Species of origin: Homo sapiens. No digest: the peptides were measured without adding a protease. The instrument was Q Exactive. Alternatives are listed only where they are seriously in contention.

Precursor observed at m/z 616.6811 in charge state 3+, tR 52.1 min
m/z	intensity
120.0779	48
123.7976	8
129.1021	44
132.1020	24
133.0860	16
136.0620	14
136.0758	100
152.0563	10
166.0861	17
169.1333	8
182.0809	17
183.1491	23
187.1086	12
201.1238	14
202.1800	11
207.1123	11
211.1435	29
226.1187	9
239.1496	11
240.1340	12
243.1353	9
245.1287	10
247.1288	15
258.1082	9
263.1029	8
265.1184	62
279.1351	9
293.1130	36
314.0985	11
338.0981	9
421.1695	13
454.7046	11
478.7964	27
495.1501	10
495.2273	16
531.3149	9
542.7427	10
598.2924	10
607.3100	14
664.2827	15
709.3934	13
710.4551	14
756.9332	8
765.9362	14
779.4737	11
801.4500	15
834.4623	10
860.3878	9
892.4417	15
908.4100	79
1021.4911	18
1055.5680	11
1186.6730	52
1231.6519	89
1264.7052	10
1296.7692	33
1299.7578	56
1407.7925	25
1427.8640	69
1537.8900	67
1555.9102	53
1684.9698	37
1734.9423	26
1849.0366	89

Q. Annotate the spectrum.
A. y1 +L = 132.1020; y2 +D = 247.1288; y8²⁺ = 478.7964; y10 +TE = 1186.6730; y11 +I = 1299.7578; y12 +K = 1427.8640; y13 +Q = 1555.9102; y14 +E = 1684.9698; b2 +YE = 293.1130; b3 +Q = 421.1695; b7 = 892.4417; b11²⁺ = 709.3934; b12²⁺ +L = 765.9362; b13²⁺ +A = 801.4500; y13-H2O = 1537.8900; y14-NH3²⁺ = 834.4623; b12-H2O²⁺ = 756.9332; a2 = 265.1184; int. EL = 243.1353; int. EQ = 258.1082; Imm-Y = 136.0758

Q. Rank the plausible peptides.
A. {"YEQKITELRQKLADL": "firm, 99%"}

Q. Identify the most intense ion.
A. The peak at m/z 136.0758 is assigned to Imm-Y, which represents the immonium ion of tyrosine.